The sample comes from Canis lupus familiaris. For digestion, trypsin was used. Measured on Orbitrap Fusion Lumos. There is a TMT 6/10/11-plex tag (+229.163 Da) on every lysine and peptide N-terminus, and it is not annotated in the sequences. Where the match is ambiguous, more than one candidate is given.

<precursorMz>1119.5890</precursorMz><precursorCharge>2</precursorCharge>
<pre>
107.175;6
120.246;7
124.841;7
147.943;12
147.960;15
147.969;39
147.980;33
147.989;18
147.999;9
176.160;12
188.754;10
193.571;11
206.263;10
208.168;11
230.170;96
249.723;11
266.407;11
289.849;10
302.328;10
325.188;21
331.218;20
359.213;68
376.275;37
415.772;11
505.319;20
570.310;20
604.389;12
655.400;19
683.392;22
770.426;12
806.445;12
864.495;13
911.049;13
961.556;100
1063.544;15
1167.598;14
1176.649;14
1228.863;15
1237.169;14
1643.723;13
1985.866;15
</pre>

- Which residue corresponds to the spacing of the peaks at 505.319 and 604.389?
  For a gap of 99.070, the match is valine (V), with residue mass 99.068.

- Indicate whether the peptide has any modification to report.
  Negative.

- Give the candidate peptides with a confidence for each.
  EPNLSYESQPPYVEK
Confidence: 99%

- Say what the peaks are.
  m/z 376.28: y1
m/z 505.32: y2
m/z 604.39: y3
m/z 961.56: y6
m/z 1176.65: y8
m/z 359.21: b1
m/z 570.31: b3
m/z 683.39: b4
m/z 770.43: b5
m/z 331.22: a1
m/z 655.40: a4
m/z 325.19: int(PNL)
m/z 230.17: tag ion

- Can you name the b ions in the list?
  b1, b3, b4 and b5.